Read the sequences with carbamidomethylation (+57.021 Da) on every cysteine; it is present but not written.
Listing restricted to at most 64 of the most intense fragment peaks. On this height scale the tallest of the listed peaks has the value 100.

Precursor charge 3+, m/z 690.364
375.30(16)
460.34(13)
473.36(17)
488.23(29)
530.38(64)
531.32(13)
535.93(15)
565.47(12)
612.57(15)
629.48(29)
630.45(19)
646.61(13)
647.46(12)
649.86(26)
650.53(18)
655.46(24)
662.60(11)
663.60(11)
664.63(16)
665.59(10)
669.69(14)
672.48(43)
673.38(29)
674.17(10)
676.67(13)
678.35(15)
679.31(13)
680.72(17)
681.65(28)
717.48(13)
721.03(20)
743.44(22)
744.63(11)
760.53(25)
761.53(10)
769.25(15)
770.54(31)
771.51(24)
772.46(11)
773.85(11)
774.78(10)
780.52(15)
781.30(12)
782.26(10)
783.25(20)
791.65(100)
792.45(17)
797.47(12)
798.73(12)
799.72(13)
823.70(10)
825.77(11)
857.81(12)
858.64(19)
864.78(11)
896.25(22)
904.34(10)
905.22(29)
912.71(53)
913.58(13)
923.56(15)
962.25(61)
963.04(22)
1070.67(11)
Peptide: FLNIPWPMFYMVGNLVK - 0.99
Matched intensity: 45%
Backbone bonds with an ion: 12 of 16
Measured neutral mass: 2068.070 Da
Residues the ladder does not order: F1-L2, P5-W6, P7-M8, N14-L15
Peaks accounted for: 473.36: y4 | 530.38: y5 | 629.48: y6 | 760.53: y7 | 923.56: y8 | 1070.67: y9 | 535.93: y9^2 | 649.86: y11^2 | 791.65: y13^2 | 905.22: y15^2 | 375.30: b3 | 655.46: b10^2 | 721.03: b11^2 | 770.54: b12^2 | 912.71: b15^2 | 962.25: b16^2 | 460.34: a4 | 531.32: y5 iso1 | 761.53: y7 iso1

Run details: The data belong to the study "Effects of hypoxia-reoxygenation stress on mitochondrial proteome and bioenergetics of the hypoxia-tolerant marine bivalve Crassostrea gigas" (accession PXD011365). Biological source: Magallana gigas. The sample: material: gill mitochondria; extract: phosphoprotein-enriched mitochondrial proteins. enzyme=trypsin. Fragment m/z values are accurate only to about 0.5.